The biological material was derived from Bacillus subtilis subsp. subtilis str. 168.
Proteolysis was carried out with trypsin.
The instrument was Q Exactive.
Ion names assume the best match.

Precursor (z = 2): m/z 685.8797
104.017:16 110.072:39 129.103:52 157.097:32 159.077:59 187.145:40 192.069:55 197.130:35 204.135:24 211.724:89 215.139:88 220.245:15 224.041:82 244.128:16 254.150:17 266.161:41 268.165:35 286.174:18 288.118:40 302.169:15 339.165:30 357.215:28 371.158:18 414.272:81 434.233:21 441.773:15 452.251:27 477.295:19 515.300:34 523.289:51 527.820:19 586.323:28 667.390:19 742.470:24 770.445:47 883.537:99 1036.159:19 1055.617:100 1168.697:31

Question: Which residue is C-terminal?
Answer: It is lysine (K).

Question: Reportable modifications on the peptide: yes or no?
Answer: No.

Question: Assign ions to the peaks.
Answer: y1-H2O+ (129.103), b2+ (159.077), y2+ (204.135), PLG internal (268.165), b3+ (288.118), b4-H2O+ (371.158), y4+ (414.272), y6+ (586.323), y8+ (770.445), y9+ (883.537)

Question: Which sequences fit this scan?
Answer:
#1 TGETVIAIGDPLGK [very high, 99%]

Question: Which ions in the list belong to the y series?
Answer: y2, y4, y6, y8 and y9.

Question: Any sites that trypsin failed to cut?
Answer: None were missed.

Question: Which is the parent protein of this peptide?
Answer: Serine protease Do-like HtrA (htrA, O34358), residues 234 to 247.

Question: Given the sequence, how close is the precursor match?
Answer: A theoretical m/z of 685.8799 puts the error at -0.3 ppm.